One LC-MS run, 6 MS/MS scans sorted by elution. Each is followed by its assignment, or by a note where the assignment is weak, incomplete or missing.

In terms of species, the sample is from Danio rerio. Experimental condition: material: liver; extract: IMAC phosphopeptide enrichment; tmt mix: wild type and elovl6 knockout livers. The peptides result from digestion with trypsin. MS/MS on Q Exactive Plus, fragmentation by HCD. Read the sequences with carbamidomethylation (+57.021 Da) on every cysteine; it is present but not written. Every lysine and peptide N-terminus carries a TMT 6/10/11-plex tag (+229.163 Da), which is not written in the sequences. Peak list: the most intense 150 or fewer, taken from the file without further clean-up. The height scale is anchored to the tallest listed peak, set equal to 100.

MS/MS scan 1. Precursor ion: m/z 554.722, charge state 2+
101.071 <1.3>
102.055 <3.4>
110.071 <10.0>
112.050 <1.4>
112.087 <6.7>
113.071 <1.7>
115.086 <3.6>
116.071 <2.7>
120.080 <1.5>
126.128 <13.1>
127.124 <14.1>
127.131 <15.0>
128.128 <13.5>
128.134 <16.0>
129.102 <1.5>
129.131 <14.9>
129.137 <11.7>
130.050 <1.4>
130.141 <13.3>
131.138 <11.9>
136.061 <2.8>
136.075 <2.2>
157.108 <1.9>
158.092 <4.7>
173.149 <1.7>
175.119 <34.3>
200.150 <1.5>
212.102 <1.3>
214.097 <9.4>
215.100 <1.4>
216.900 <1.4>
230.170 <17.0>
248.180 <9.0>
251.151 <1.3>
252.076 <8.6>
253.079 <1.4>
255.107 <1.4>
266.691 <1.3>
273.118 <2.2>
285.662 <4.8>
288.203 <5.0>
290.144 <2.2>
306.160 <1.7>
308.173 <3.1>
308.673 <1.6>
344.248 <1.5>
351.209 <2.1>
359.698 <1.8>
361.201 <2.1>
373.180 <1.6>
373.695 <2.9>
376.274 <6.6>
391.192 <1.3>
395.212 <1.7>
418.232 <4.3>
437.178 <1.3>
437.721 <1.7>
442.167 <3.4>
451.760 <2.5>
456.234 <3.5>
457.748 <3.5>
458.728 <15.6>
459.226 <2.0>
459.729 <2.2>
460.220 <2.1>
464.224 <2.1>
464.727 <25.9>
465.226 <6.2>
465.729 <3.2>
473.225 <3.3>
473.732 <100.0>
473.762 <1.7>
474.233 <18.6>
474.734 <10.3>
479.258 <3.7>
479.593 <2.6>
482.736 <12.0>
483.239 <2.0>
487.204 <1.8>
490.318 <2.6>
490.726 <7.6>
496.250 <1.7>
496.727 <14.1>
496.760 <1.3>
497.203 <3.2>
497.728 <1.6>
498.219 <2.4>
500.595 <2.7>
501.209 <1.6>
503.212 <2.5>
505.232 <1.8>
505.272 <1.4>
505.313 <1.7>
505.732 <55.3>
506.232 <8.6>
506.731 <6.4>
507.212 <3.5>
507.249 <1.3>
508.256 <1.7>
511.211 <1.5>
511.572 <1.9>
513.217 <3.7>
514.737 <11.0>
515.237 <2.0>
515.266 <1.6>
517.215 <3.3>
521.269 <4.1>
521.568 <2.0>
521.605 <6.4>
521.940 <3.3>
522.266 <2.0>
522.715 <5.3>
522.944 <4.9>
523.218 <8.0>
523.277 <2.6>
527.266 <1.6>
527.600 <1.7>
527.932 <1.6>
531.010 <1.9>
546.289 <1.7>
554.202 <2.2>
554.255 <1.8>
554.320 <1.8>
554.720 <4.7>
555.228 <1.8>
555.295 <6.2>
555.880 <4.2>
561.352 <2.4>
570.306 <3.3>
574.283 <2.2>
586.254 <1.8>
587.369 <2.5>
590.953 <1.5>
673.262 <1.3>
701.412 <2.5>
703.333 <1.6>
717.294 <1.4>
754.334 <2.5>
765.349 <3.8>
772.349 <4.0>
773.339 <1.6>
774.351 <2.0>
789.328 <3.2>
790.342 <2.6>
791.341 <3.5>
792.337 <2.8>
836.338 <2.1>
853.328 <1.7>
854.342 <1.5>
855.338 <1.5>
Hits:
#1 MGS(+79.97)SM(+15.99)DR (0.30)
#2 MGSS(+79.97)M(+15.99)DR (0.25)
Ions assigned for the leading candidate: y1 175.119, y2 290.144, y3 437.178, b2 418.232, y1-H2O 157.108, y1-NH3 158.092, y2-NH3 273.118, y3-CH4SO 373.180, b4-H3PO4 574.283, b6-H3PO4 836.338, parent-H3PO4(2+) 505.732, parent(2+) 554.720, immonium R-NH3 112.087, intact tag 230.170, reporter ion 126.128, reporter ion 127.124, reporter ion 127.131, reporter ion 128.128, reporter ion 128.134, reporter ion 129.131, reporter ion 129.137, reporter ion 130.141, reporter ion 131.138, parent-H3PO4(2+) isotope 506.232, parent-H3PO4(2+) 2nd isotope 506.731

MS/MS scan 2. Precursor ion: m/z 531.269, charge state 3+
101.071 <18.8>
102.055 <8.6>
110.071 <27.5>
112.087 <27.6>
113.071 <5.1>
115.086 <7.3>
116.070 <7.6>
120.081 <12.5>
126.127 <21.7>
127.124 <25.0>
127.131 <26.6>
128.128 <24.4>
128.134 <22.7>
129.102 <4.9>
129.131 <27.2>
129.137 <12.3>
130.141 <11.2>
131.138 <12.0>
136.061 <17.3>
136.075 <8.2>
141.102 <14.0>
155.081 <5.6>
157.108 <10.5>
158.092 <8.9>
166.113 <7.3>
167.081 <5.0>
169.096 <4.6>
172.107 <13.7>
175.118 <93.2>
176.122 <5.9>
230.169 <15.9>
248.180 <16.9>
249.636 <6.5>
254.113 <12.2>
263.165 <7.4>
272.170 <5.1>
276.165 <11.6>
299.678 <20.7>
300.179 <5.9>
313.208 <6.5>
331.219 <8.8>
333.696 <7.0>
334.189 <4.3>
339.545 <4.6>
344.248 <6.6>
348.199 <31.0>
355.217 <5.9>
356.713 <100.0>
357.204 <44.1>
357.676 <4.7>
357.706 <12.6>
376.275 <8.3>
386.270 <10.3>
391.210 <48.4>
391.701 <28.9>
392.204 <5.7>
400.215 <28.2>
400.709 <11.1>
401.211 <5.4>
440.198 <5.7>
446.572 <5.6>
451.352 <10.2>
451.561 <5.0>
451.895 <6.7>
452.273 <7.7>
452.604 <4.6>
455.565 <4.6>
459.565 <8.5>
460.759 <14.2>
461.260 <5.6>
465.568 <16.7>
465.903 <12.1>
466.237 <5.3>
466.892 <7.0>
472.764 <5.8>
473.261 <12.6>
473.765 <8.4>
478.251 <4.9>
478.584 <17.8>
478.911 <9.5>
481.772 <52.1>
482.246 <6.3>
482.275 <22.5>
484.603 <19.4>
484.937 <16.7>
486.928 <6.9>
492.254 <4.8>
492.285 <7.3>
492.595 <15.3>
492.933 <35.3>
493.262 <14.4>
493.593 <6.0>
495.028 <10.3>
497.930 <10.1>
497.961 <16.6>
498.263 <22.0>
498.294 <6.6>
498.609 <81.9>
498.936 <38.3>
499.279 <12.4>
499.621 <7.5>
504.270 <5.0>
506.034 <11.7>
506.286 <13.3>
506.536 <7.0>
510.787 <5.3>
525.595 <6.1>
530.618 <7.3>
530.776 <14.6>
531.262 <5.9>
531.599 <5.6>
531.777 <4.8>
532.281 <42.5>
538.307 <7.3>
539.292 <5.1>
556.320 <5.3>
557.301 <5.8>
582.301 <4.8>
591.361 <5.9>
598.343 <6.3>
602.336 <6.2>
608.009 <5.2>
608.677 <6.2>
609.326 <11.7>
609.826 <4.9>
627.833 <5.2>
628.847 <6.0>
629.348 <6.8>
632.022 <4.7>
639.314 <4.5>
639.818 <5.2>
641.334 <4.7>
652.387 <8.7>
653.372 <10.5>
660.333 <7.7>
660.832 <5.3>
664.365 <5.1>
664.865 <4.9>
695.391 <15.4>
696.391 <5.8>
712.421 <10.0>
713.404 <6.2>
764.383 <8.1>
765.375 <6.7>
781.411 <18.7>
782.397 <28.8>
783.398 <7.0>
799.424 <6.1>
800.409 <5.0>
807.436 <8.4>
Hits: none found

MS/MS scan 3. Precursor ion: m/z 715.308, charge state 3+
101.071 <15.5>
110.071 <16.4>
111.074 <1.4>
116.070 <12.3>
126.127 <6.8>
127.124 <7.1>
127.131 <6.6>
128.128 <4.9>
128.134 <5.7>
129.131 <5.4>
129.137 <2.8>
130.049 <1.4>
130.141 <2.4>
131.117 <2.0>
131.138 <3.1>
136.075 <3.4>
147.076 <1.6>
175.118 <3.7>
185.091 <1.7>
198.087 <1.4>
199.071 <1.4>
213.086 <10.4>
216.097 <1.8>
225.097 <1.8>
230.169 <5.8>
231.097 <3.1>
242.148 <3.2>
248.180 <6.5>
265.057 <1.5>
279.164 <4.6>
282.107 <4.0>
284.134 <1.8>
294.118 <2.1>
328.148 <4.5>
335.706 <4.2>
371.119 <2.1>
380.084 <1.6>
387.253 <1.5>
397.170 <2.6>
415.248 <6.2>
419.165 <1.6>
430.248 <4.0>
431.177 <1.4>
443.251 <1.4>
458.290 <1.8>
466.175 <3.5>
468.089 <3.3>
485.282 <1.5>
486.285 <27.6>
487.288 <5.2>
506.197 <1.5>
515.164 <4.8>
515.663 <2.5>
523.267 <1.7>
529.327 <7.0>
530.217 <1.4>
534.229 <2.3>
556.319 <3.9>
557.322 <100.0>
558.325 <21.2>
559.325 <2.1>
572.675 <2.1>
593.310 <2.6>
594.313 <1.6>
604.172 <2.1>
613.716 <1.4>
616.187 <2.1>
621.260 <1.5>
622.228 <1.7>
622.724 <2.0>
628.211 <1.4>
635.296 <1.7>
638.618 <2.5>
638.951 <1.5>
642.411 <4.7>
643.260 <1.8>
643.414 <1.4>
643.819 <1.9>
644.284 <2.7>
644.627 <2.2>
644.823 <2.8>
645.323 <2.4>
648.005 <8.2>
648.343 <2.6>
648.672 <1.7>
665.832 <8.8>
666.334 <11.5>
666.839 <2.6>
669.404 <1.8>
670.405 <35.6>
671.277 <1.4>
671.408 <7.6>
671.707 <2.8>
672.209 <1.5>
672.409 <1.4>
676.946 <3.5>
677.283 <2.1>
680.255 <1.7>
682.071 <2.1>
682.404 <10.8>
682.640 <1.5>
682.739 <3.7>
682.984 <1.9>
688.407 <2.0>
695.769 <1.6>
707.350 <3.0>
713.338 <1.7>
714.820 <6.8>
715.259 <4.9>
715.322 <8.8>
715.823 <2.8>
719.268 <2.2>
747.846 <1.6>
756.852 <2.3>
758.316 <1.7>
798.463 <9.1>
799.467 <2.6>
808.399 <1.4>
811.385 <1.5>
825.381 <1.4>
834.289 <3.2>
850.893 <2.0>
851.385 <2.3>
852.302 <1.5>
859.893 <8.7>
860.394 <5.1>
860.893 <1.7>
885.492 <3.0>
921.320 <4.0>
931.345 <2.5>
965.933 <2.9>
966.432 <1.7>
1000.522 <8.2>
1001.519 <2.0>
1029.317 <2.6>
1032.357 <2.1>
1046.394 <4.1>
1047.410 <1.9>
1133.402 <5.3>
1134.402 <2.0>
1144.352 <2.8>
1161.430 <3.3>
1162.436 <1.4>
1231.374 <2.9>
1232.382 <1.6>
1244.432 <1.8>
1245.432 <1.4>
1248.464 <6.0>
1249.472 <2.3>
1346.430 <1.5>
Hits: no reliable match

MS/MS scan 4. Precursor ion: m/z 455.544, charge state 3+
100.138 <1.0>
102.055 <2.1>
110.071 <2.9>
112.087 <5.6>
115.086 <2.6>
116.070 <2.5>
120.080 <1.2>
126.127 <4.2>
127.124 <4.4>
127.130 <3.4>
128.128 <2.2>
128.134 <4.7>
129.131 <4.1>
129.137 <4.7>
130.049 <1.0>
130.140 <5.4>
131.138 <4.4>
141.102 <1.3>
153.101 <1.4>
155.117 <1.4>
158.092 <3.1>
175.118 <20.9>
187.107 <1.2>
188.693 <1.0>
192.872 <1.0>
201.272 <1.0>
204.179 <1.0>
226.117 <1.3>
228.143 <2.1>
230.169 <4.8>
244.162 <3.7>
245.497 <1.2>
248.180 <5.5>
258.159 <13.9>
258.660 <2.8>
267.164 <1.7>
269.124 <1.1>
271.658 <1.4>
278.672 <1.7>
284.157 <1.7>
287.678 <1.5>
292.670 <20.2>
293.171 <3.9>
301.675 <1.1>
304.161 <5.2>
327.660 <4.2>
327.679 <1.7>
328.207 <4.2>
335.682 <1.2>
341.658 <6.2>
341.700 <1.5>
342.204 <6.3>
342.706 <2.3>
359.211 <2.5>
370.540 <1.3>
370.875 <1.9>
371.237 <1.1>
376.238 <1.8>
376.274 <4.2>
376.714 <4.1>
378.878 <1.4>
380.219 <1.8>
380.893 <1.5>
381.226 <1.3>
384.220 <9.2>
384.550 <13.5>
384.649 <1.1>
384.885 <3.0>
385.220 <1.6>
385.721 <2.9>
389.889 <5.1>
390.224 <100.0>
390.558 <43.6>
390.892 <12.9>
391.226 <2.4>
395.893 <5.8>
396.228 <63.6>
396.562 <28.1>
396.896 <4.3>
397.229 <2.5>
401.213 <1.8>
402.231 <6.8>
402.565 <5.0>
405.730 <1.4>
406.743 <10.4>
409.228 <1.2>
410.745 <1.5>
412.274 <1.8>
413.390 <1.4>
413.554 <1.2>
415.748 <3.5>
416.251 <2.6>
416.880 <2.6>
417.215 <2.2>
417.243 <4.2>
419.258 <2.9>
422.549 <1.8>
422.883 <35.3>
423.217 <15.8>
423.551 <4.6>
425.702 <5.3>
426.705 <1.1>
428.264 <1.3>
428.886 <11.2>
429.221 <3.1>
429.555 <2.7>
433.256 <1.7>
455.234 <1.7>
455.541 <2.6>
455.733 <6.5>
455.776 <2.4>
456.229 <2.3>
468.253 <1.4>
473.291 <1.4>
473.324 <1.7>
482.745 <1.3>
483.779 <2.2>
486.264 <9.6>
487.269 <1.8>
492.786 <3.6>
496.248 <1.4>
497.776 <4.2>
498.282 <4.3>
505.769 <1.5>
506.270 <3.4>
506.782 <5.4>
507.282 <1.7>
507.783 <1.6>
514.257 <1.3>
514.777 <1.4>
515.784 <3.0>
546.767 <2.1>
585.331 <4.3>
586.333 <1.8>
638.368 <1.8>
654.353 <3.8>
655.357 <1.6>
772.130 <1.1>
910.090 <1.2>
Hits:
#1 ERS(+79.97)VS(+79.97)LER (0.90)
Mods: phosphorylation on S3 and phosphorylation on S5; Molecular formula: C47[13C]4H92N15[15N]O23P2; Matched intensity: 31%; Protein's organism: Danio rerio
Ions assigned: y1 175.118, y2 304.161, y3 417.243, b1 359.211, b2(2+) 258.159, b3(2+) 341.658, y1-NH3 158.092, y4-H3PO4 486.264, y5-H3PO4 585.331, b2-NH3 498.282, b3-H3PO4(2+) 292.670, b4-H3PO4(2+) 342.204, b5-H3PO4(2+) 425.702, b7-H3PO4(2+) 546.767, parent-H3PO4(3+) 422.883, parent(3+) 455.541, immonium E 102.055, immonium R-NH3 112.087, intact tag 230.169, reporter ion 126.127, reporter ion 127.124, reporter ion 127.130, reporter ion 128.128, reporter ion 128.134, reporter ion 129.131, reporter ion 129.137, reporter ion 130.140, reporter ion 131.138, b2(2+) isotope 258.660, b3-H3PO4(2+) isotope 293.171, b4-H3PO4(2+) isotope 342.706, parent-H3PO4(3+) isotope 423.217, parent-H3PO4(3+) 2nd isotope 423.551, y4-H3PO4 isotope 487.269, y5-H3PO4 isotope 586.333

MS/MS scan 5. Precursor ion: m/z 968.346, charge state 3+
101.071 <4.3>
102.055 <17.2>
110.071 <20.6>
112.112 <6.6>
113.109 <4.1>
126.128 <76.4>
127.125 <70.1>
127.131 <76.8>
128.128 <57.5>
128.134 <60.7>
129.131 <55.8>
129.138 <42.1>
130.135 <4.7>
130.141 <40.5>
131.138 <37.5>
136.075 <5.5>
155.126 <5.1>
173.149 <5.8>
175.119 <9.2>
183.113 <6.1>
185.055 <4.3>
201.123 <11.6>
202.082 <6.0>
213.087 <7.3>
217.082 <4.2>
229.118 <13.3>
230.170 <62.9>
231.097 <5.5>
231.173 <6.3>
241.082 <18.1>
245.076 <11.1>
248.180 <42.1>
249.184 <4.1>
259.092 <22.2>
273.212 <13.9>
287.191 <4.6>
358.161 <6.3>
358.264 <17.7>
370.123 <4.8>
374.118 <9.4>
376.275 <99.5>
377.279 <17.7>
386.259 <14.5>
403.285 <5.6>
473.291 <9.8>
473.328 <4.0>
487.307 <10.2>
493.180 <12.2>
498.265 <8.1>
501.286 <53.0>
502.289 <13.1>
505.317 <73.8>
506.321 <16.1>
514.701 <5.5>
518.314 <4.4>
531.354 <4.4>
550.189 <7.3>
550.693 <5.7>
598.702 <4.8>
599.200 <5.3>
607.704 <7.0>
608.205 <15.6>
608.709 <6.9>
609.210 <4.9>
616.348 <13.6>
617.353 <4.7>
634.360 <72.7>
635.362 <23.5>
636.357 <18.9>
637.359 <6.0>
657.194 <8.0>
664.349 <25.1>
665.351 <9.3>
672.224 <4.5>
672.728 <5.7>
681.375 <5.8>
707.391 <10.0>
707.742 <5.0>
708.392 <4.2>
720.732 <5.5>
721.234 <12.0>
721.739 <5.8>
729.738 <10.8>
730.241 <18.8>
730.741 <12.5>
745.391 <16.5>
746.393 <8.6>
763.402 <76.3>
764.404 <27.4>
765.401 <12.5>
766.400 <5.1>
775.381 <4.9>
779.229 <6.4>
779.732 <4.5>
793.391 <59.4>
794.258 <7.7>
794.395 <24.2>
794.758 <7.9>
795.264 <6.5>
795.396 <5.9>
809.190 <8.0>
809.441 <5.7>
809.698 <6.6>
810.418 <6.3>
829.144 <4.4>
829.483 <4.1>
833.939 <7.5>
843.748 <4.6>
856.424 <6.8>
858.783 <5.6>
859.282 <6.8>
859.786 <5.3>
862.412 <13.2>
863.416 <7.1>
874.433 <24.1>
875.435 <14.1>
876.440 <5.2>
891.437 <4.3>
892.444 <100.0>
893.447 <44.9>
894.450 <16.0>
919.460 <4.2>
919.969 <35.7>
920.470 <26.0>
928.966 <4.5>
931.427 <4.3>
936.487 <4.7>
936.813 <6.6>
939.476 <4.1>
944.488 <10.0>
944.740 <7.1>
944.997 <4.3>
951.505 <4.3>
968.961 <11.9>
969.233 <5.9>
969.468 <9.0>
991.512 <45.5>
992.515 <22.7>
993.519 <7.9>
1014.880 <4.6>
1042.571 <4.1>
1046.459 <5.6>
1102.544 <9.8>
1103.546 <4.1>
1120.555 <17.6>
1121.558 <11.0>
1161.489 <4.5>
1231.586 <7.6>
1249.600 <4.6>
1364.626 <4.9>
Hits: no confident match

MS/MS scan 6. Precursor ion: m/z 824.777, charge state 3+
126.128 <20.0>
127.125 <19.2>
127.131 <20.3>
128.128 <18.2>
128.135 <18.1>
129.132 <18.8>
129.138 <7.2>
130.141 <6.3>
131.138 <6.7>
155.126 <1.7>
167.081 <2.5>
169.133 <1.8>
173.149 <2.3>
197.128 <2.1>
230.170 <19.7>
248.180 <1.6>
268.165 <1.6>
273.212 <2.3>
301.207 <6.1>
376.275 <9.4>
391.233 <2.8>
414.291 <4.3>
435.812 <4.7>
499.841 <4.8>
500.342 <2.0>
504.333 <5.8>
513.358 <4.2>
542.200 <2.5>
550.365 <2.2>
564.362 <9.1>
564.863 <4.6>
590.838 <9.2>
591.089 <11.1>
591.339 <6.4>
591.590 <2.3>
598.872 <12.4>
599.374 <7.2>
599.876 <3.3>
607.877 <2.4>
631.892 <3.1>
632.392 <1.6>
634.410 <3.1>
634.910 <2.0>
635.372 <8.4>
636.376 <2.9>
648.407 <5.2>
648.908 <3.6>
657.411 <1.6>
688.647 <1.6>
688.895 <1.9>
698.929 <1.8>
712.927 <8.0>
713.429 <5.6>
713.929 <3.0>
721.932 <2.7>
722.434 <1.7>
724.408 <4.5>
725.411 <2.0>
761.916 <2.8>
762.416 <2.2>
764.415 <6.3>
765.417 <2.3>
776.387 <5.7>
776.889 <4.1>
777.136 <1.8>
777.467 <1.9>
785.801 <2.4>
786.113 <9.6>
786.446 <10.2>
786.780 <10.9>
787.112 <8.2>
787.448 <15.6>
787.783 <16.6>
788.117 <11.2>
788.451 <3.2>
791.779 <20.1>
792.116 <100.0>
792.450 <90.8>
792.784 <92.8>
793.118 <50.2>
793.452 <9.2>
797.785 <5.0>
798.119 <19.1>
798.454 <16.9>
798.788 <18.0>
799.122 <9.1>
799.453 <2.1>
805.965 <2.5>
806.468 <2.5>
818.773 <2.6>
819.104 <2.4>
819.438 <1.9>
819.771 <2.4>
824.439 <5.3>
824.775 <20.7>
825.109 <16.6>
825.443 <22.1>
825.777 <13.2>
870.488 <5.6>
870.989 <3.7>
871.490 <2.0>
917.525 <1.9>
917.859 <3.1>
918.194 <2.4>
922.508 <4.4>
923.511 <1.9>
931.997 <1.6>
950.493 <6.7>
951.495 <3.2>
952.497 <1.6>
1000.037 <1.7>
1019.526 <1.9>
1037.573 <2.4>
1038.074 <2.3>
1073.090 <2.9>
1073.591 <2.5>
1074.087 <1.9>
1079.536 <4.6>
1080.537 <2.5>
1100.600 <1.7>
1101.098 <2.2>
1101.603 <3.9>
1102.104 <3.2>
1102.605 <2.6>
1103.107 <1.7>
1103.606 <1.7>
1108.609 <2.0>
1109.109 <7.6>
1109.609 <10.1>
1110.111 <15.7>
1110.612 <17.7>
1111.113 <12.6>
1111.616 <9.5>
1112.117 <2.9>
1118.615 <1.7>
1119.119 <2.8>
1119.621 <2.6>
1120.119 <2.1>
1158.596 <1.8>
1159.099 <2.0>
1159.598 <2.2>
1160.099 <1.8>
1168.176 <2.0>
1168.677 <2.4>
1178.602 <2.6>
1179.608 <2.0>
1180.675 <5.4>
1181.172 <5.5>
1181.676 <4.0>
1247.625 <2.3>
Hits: no peptide assigned